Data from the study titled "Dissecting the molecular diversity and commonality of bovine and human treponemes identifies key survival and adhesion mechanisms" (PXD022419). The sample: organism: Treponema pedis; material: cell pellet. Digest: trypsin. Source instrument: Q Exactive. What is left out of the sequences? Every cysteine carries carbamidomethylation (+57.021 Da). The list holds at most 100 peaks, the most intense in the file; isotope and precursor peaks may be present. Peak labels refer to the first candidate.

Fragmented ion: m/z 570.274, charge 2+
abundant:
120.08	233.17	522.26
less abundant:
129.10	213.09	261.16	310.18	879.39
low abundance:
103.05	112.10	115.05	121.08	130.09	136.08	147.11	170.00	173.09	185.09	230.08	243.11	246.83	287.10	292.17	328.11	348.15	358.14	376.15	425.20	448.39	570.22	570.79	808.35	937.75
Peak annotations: 147.11 = y1 +K | 310.18 = y2 +Y | 425.20 = y3 +D | 522.26 = y4 +P | 808.35 = y7 +GND | 879.39 = y8 +A | 261.16 = b2 +FI | 129.10 = y1-H2O | 130.09 = y1-NH3 | 292.17 = y2-H2O | 233.17 = a2 | 185.09 = internal DP-CO | 213.09 = internal DP | 230.08 = internal ND | 243.11 = internal AGN | 287.10 = internal GND | 328.11 = internal DPD | 358.14 = internal AGND | 376.15 = internal PDY | 120.08 = immonium F | 136.08 = immonium Y | 121.08 = immonium F iso1
Best candidate: FIAGNDPDYK [confident]
PTMs: none | Chemical formula: C52H74N12O17 | Explained intensity: 95% | Bond coverage: 6 of 9 | Protein match: Glutathione peroxidase (TPE_0857, S5ZYX8) | Position in protein: 129-138 | Measured neutral mass: 1138.533 Da | Order taken from the database: F1-I2, G4-D6